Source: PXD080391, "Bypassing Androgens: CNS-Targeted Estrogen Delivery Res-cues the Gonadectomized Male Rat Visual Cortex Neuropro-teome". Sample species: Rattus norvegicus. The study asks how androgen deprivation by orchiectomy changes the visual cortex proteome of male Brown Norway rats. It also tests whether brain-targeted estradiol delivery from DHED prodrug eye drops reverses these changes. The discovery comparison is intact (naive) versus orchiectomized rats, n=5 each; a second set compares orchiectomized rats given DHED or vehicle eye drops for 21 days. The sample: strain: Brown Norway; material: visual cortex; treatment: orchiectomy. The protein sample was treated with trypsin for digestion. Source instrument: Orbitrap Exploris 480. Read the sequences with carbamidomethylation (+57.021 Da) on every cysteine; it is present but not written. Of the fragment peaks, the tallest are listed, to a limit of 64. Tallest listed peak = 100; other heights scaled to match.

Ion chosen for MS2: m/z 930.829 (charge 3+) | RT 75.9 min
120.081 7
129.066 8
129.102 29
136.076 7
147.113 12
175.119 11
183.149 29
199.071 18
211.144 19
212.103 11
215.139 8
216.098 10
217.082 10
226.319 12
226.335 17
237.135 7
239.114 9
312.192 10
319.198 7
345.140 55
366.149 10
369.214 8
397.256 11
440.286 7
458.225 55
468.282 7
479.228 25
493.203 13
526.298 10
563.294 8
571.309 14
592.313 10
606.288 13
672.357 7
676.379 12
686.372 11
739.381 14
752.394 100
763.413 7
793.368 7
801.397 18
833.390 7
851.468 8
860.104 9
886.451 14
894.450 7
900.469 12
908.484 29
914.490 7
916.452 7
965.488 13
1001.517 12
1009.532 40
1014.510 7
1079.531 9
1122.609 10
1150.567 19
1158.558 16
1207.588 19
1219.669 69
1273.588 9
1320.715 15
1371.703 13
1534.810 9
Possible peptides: {"DTQLITVDEKLDVTPLTGVPEEHIK": "firm"}
Mods: none; Formula: C123H204N30O43; Bonds covered: 18 of 24; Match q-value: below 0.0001; Protein match: NADH dehydrogenase [ubiquinone] iron-sulfur protein 4, mitochondrial (Ndufs4, Q5XIF3); Species: Rattus norvegicus; Residues whose order the peaks leave open: D1-T2, V7-D8, E9-L11, P20-E21, H23-I24
Peak assignments: 129.10 [y1-H2O] | 147.11 [y1] | 183.15 [internal-PL-CO] | 199.07 [b2-H2O] | 211.14 [internal-PL] | 215.14 [internal-IT] | 217.08 [b2] | 312.19 [internal-TPL] | 345.14 [b3] | 369.21 [internal-PLTG] | 397.26 [y3] | 458.23 [b4] | 468.28 [internal-PLTGV] | 493.20 [internal-PEEH] | 526.30 [y4] | 563.29 [b10-H2O 2+] | 571.31 [b5] | 606.29 [internal-PEEHI] | 672.36 [b6] | 752.39 [y6] | 851.47 [y7] | 886.45 [b8] | 908.48 [y8] | 1009.53 [y9] | 1122.61 [y10] | 1219.67 [y11] | 1320.72 [y12] | 1371.70 [b12] | 1534.81 [y14]